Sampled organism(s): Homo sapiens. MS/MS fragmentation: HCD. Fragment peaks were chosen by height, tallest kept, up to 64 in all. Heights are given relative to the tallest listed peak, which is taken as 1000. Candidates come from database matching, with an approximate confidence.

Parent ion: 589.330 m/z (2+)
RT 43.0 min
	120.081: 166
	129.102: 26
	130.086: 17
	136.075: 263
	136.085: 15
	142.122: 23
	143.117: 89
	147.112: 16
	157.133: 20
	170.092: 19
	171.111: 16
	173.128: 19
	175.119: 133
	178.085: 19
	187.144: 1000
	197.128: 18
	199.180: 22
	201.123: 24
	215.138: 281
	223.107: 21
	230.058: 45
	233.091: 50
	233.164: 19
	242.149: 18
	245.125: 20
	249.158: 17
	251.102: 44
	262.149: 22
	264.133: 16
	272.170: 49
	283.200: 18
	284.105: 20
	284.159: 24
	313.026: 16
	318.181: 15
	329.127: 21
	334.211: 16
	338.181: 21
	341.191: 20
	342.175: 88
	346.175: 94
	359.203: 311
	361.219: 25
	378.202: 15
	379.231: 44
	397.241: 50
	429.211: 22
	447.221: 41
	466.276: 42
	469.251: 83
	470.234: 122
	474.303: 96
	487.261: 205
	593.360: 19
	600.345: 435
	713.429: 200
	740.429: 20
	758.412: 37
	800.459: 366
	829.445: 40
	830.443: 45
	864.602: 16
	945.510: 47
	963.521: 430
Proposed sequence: TLYSLIQPSR
Confidence in the match: 99%
Modified residues: none
Formula: C53H88N14O16
Monoisotopic mass: 1176.6503 Da
Explained intensity: 77%
Backbone bonds with an ion: 8 of 9
Neutral mass: 1176.645 Da
Matched peaks:
	120.081: 166 (?)
	129.102: 26 (?)
	130.086: 17 (?)
	136.075: 263 (Y immonium)
	136.085: 15 (?)
	142.122: 23 (?)
	143.117: 89 (?)
	147.112: 16 (?)
	157.133: 20 (?)
	170.092: 19 (?)
	171.111: 16 (?)
	173.128: 19 (int(SL-CO))
	175.119: 133 (y1)
	178.085: 19 (?)
	187.144: 1000 (a2)
	197.128: 18 (b2-H2O)
	199.180: 22 (?)
	201.123: 24 (int(SL))
	215.138: 281 (b2)
	223.107: 21 (int(YS-CO))
	230.058: 45 (?)
	233.091: 50 (int(YS-H2O))
	233.164: 19 (?)
	242.149: 18 (int(IQ))
	245.125: 20 (y2-NH3)
	249.158: 17 (?)
	251.102: 44 (int(YS))
	262.149: 22 (y2)
	264.133: 16 (?)
	272.170: 49 (?)
	283.200: 18 (?)
	284.105: 20 (?)
	284.159: 24 (?)
	313.026: 16 (?)
	318.181: 15 (?)
	329.127: 21 (?)
	334.211: 16 (?)
	338.181: 21 (?)
	341.191: 20 (y3-H2O)
	342.175: 88 (y3-NH3)
	346.175: 94 (?)
	359.203: 311 (y3)
	361.219: 25 (?)
	378.202: 15 (b3)
	379.231: 44 (?)
	397.241: 50 (?)
	429.211: 22 (?)
	447.221: 41 (b4-H2O)
	466.276: 42 (?)
	469.251: 83 (y4-H2O)
	470.234: 122 (y4-NH3)
	474.303: 96 (?)
	487.261: 205 (y4)
	593.360: 19 (?)
	600.345: 435 (y5)
	713.429: 200 (y6)
	740.429: 20 (?)
	758.412: 37 (?)
	800.459: 366 (y7)
	829.445: 40 (?)
	830.443: 45 (?)
	864.602: 16 (?)
	945.510: 47 (y8-H2O)
	963.521: 430 (y8)